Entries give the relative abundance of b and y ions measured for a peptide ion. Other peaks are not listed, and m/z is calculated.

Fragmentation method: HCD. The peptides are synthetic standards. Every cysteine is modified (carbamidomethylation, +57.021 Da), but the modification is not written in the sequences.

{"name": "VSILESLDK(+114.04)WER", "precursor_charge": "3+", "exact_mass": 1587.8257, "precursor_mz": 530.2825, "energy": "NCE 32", "mass_to_charge": [175.119, 187.108, 300.192, 304.162, 366.693, 480.749, 490.241, 524.265, 588.786, 645.328, 701.870, 732.379, 745.386, 847.406, 960.490, 1047.522, 1176.564, 1289.648], "ab": [0.30, 0.34, 0.03, 0.21, 0.04, 0.07, 0.46, 0.19, 0.20, 0.48, 0.08, 0.36, 0.11, 0.72, 0.24, 1.00, 0.66, 0.27], "assignment": ["y1", "b2", "b3", "y2", "y4++", "y6++", "y3", "y7++", "y8++", "y9++", "y10++", "y4", "y11++", "y5", "y6", "y7", "y8", "y9"]}

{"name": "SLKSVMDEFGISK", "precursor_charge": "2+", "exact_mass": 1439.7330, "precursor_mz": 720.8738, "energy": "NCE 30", "mass_to_charge": [147.113, 201.123, 234.145, 329.218, 347.229, 404.250, 416.250, 515.319, 551.319, 620.816, 646.359, 677.358, 680.361, 761.386, 795.388, 926.429, 1025.497, 1037.497, 1094.519, 1112.529, 1207.603, 1240.624], "ab": [0.09, 0.11, 0.29, 0.08, 0.04, 0.14, 0.20, 0.10, 0.16, 0.76, 0.04, 0.05, 0.12, 0.05, 0.19, 0.47, 0.33, 0.04, 0.17, 1.00, 0.05, 0.21], "assignment": ["y1", "b2", "y2", "b3", "y3", "y4", "b4", "b5", "y5", "y11++", "b6", "y12++", "y6", "b7", "y7", "y8", "y9", "b9", "b10", "y10", "b11", "y11"]}

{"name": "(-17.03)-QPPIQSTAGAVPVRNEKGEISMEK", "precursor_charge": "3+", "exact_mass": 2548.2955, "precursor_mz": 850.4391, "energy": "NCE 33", "mass_to_charge": [147.113, 209.092, 276.155, 306.145, 407.196, 419.229, 494.228, 547.287, 607.312, 750.402, 758.893, 793.376, 808.427, 872.457, 907.975, 958.499, 1002.015, 1066.044, 1171.113, 1516.779], "ab": [0.34, 0.70, 0.16, 0.42, 0.21, 0.23, 0.54, 0.21, 0.24, 0.16, 0.36, 0.16, 0.11, 0.30, 0.33, 0.29, 1.00, 0.26, 0.15, 0.25], "assignment": ["y1", "b2", "y2", "b3", "y3", "b4", "y4", "b5", "y5", "b15++", "y13++", "y7", "y14++", "y16++", "y17++", "y18++", "y19++", "y20++", "y22++", "y13"]}

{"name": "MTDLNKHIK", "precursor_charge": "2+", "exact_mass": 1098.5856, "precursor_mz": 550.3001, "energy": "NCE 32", "mass_to_charge": [147.113, 233.095, 260.197, 348.122, 376.742, 397.256, 420.705, 434.256, 477.247, 484.780, 639.394, 703.344, 752.478, 840.403, 867.505, 953.487, 968.552], "ab": [1.00, 0.44, 0.39, 0.39, 0.08, 0.56, 0.08, 0.28, 0.11, 0.61, 0.36, 0.08, 0.31, 0.11, 0.72, 0.36, 0.58], "assignment": ["y1", "b2", "y2", "b3", "y6++", "y3", "b7++", "y7++", "b8++", "y8++", "y5", "b6", "y6", "b7", "y7", "b8", "y8"]}

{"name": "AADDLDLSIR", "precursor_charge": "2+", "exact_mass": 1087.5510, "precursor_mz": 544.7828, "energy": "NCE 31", "mass_to_charge": [143.081, 175.119, 258.108, 288.203, 358.719, 373.135, 375.235, 486.219, 488.319, 601.246, 603.346, 716.430, 831.457, 946.484, 1017.521], "ab": [0.51, 0.09, 0.21, 0.06, 0.02, 0.21, 0.29, 0.05, 0.40, 0.03, 0.88, 0.43, 0.43, 1.00, 0.10], "assignment": ["b2", "y1", "b3", "y2", "y6++", "b4", "y3", "b5", "y4", "b6", "y5", "y6", "y7", "y8", "y9"]}

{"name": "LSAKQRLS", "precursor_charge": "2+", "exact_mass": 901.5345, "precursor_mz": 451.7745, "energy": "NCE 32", "mass_to_charge": [201.123, 316.198, 342.711, 351.716, 375.235, 395.233, 399.253, 503.294, 631.389, 684.415, 702.426, 789.458], "ab": [0.11, 0.36, 0.16, 0.43, 0.07, 1.00, 0.07, 0.66, 0.50, 0.05, 0.70, 0.68], "assignment": ["b2", "y5++", "b6++", "y6++", "y3", "y7++", "b7++", "y4", "y5", "b6", "y6", "y7"]}

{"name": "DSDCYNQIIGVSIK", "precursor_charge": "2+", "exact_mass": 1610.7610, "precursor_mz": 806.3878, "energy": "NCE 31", "mass_to_charge": [147.113, 203.066, 260.197, 318.093, 347.229, 446.297, 478.124, 503.319, 616.403, 641.187, 729.487, 755.230, 857.545, 883.289, 971.588, 996.373, 1134.652, 1166.478, 1294.682], "ab": [0.25, 0.12, 0.12, 0.13, 0.85, 0.11, 0.16, 1.00, 0.63, 0.06, 0.38, 0.05, 0.24, 0.11, 0.64, 0.08, 0.34, 0.02, 0.08], "assignment": ["y1", "b2", "y2", "b3", "y3", "y4", "b4", "y5", "y6", "b5", "y7", "b6", "y8", "b7", "y9", "b8", "y10", "b10", "y11"]}

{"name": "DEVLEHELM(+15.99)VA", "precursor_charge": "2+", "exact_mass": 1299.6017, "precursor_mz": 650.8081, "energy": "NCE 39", "mass_to_charge": [189.123, 245.077, 336.159, 344.145, 426.690, 457.229, 586.272, 715.344, 723.331, 852.373, 965.457, 1112.493], "ab": [0.22, 1.00, 0.03, 0.23, 0.02, 0.06, 0.04, 0.02, 0.17, 0.42, 0.21, 0.05], "assignment": ["y2", "b2", "y3", "b3", "b7++", "b4", "b5", "y6", "b6", "b7", "b8", "b9"]}

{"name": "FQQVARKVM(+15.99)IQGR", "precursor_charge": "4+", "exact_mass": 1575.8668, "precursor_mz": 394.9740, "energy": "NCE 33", "mass_to_charge": [175.119, 232.140, 237.145, 276.134, 310.663, 358.878, 360.199, 391.901, 404.193, 424.245, 429.751, 434.587, 473.283, 477.273, 502.295, 537.814, 587.348, 620.318, 651.377, 719.387], "ab": [0.29, 0.60, 0.04, 0.19, 0.02, 0.10, 1.00, 0.17, 0.02, 0.12, 0.04, 0.12, 0.75, 0.04, 0.10, 0.56, 0.52, 0.15, 0.08, 0.04], "assignment": ["y1", "y2", "y4++", "b2", "y5++", "y9+++", "y3", "y10+++", "b3", "y7++", "b7++", "y11+++", "y4", "y12+++", "y8++", "y9++", "y10++", "y5", "y11++", "y6"]}

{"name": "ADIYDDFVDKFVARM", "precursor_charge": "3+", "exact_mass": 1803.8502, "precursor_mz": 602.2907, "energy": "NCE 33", "mass_to_charge": [187.071, 300.155, 306.159, 376.218, 377.197, 433.731, 476.265, 483.265, 556.800, 614.313, 623.333, 671.827, 751.428, 753.358, 809.900, 866.455, 965.524, 1112.592, 1227.619, 1342.646], "ab": [0.16, 0.07, 0.03, 0.02, 0.08, 0.02, 0.11, 0.05, 0.17, 0.22, 0.22, 0.50, 0.18, 1.00, 0.23, 0.29, 0.13, 0.04, 0.04, 0.05], "assignment": ["b2", "b3", "y2", "y6++", "y3", "y7++", "y4", "y8++", "y9++", "y10++", "y5", "y11++", "y6", "y12++", "y13++", "y7", "y8", "y9", "y10", "y11"]}